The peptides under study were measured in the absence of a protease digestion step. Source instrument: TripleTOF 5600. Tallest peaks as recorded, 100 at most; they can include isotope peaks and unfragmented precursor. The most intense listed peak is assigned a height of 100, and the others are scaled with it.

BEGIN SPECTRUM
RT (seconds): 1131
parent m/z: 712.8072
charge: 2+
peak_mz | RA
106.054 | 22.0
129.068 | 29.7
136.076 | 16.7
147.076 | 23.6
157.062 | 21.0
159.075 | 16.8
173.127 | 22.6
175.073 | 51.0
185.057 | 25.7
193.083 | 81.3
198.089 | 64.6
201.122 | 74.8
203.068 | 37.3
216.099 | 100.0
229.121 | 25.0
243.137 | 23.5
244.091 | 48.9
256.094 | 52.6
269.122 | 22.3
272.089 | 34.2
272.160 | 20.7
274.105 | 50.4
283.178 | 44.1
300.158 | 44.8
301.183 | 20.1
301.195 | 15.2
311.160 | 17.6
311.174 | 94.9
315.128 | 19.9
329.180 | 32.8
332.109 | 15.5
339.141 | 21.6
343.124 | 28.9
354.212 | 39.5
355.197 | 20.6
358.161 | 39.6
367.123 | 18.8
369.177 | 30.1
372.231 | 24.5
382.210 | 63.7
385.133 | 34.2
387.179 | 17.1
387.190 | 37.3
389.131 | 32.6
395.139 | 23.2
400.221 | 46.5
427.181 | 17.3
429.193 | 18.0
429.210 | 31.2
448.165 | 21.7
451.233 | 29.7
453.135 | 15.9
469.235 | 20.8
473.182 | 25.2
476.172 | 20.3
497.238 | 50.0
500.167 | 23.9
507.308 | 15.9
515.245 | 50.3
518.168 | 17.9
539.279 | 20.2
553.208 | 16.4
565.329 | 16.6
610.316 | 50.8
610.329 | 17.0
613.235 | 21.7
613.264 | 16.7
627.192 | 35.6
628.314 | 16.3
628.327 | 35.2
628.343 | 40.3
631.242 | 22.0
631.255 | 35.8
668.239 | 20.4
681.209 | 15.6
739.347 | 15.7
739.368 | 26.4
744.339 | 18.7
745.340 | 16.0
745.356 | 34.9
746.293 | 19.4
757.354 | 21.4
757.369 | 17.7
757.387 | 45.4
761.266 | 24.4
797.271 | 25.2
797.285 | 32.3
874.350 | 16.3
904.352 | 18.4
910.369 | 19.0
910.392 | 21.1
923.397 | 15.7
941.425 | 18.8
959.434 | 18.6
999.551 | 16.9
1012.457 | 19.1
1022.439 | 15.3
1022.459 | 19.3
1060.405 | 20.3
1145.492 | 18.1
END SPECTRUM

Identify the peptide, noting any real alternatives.
GASLADLEDSADSSS
ID confidence: confident

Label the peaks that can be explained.
b2 at 129.068 | y2-H2O at 175.073 | y2 at 193.083 | b3-H2O at 198.089 | b3 at 216.099 | internal DSA-H2O at 256.094 | internal ASL at 272.160 | internal DSA at 274.105 | internal LAD at 300.158 | b4-H2O at 311.174 | b4 at 329.180 | internal EDS at 332.109 | internal DLE at 358.161 | b5-H2O at 382.210 | internal SLAD at 387.190 | internal DSAD at 389.131 | y4 at 395.139 | b5 at 400.221 | y5-H2O at 448.165 | b6-H2O at 497.238 | b6 at 515.245 | y6 at 553.208 | b7-H2O at 610.316 | b7 at 628.327 | y7 at 668.239 | b8-H2O at 739.368 | b8 at 757.369 | y8 at 797.285 | y9 at 910.369 | b10-H2O at 941.425 | b10 at 959.434 | b11-H2O at 1012.457 | b12 at 1145.492

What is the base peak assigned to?
m/z 216.099 is assigned as b3, that is, the first 3 residues (GAS), charge 1+.

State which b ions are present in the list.
b2, b3, b4, b5, b6, b7, b8, b10 and b12.